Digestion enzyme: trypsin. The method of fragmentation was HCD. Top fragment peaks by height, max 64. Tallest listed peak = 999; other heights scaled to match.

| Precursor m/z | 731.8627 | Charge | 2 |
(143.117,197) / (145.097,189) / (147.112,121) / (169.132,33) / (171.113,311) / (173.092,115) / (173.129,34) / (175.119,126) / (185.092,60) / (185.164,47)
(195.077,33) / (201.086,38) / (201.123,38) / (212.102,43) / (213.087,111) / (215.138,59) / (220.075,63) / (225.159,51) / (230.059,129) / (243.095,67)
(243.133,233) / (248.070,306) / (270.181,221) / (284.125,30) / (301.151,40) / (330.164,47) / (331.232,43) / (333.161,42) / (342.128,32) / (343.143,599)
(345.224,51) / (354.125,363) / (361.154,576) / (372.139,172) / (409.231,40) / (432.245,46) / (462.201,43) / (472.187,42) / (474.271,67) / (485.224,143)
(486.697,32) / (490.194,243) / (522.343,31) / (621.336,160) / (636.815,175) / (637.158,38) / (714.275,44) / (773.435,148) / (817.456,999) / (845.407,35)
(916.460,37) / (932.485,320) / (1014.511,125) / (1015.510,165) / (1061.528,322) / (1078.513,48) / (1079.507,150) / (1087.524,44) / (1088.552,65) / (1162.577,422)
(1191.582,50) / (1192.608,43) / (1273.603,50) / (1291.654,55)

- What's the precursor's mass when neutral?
  (m/z − 1.00728) × 2 = 1461.711 Da.

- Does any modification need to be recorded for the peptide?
  Negative.

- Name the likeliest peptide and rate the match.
  1. TAQTEDPVFEAVR (confident, 99%)

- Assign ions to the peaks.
    175.119 y1
  345.224 y3
  474.271 y4
  621.336 y5
  817.456 y7
  409.231 y7++
  932.485 y8
  1061.528 y9
  1162.577 y10
  173.092 b2
  301.151 b3
  1273.603 y11-NH3
  636.815 y11-H2O++
  284.125 b3-NH3
  145.097 a2
  342.128 int. EDP